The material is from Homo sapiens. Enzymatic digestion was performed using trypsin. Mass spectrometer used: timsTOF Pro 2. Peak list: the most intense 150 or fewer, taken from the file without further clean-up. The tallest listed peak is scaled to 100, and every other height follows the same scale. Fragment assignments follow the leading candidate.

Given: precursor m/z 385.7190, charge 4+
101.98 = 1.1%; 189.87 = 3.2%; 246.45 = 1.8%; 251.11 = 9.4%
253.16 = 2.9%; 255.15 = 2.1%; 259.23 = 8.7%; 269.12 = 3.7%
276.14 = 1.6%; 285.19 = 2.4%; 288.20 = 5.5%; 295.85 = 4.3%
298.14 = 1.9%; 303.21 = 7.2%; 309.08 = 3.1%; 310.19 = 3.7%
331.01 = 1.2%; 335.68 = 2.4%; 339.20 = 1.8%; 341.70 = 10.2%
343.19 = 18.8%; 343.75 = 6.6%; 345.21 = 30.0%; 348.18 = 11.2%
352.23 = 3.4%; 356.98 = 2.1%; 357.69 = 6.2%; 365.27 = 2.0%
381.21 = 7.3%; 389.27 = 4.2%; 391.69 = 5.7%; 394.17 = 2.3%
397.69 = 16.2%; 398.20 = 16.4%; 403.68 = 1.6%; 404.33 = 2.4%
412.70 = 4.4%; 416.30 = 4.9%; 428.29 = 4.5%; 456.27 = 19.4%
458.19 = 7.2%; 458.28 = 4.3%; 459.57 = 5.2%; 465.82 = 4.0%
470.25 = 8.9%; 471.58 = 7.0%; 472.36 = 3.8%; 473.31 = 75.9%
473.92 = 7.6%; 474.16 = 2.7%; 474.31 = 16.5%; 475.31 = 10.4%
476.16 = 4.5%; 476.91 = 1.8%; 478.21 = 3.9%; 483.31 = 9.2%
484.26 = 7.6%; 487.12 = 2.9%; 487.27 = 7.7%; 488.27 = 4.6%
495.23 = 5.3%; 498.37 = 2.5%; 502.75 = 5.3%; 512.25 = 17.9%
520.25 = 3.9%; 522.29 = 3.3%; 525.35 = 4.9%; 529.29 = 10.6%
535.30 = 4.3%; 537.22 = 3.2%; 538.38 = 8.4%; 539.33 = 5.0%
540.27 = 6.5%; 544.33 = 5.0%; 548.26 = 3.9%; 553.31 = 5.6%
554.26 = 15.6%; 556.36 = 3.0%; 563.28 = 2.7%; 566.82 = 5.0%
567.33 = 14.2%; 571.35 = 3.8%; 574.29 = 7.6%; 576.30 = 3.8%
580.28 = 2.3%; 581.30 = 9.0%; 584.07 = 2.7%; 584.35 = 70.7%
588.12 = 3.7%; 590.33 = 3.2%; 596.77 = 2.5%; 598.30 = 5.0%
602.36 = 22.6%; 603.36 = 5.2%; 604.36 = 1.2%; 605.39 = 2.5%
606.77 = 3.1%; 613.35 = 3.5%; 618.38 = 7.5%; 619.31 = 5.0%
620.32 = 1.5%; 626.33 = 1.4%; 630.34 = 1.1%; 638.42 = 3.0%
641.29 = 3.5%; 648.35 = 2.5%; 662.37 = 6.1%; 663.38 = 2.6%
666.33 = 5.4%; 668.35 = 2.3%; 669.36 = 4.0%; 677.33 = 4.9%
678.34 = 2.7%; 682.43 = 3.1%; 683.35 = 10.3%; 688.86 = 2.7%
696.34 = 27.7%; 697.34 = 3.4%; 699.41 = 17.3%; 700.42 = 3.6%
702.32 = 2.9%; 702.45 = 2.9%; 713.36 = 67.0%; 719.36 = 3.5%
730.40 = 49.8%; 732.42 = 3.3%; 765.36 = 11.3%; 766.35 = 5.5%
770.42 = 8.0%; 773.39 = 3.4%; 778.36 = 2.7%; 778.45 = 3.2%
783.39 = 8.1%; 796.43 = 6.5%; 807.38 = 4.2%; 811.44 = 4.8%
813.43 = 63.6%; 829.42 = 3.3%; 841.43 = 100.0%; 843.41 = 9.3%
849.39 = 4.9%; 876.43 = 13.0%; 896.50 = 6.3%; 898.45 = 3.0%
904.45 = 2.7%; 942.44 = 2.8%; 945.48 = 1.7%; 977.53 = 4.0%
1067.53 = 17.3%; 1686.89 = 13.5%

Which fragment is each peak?
y2 +RK at 303.21 | y3 +L at 416.30 | y4 +G at 473.31 | y5 +E at 602.36 | y6 +P at 699.41 | b4 at 529.29 | b5 +P at 626.33 | b6 +S at 713.36 | b7 +Q at 841.43 | b9 +PE at 1067.53 | b11(2+) +GL at 619.31 | y5-H2O at 584.35 | y8-H2O at 896.50 | b4-NH3 at 512.25 | b6-NH3 at 696.34 | b6-H2O(2+) at 348.18 | b7-NH3(2+) at 412.70 | b10-NH3(2+) at 554.26 | b12-NH3(2+) at 688.86 | a7 at 813.43 | precursor-H2O(4+) at 381.21 | precursor(2+) at 770.42 | internal PEGLR at 553.31 | y5 iso1 at 603.36 | y6 iso1 at 700.42

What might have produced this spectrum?
SRERPSQPEGLRK (prob. 0.90)

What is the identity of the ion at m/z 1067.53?
The ion b9 accounts for m/z 1067.53: the first 9 residues (SRERPSQPE), charge 1+.

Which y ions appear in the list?
y2, y3, y4, y5 and y6.

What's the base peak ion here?
What appears at m/z 841.43 is b7, namely the first 7 residues (SRERPSQ), charge 1+.

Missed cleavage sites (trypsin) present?
2: after R2 and R12.